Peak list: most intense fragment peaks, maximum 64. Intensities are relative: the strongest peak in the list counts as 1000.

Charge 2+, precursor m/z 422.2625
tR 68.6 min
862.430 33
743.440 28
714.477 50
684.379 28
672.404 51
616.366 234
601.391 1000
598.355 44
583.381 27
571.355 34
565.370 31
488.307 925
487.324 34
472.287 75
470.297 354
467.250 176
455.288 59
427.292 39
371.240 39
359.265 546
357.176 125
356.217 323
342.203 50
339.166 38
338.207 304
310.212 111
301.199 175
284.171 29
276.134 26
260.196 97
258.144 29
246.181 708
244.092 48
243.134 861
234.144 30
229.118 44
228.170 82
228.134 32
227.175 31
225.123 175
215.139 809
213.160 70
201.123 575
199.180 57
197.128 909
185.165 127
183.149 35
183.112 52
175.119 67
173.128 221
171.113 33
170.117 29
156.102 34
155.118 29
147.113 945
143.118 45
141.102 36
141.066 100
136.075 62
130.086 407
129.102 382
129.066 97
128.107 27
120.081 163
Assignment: ELLEIVK
Match confidence: 0.99
Calculated monoisotopic mass: 842.5113 Da
Precursor error: -1.0 ppm
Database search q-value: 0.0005
Species: Homo sapiens
Stretches of unproven order: none
Identified fragments: 147.113 = y1; 246.181 = y2; 359.265 = y3; 488.307 = y4; 601.391 = y5; 301.199 = y5++; 714.477 = y6; 243.134 = b2; 356.217 = b3; 129.102 = y1-H2O; 130.086 = y1-NH3; 228.170 = y2-H2O; 470.297 = y4-H2O; 583.381 = y5-H2O; 225.123 = b2-H2O; 338.207 = b3-H2O; 467.250 = b4-H2O; 215.139 = a2; 185.165 = int IV-CO; 199.180 = int LL-CO; 213.160 = int IV; 227.175 = int LL; 342.203 = int EIV; 455.288 = int LEIV

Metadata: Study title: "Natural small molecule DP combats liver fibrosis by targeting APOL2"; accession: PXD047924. organism=Homo sapiens. Conditions of this sample: strain: LX-2; material: hepatic stellate cell lysate (in vitro labeling); comparison: 10 µM DP-PT probe versus 10 µM DP-PT probe plus 50 µM DP. The enzyme used for digestion was trypsin. Instrument: Q Exactive; fragmentation: HCD.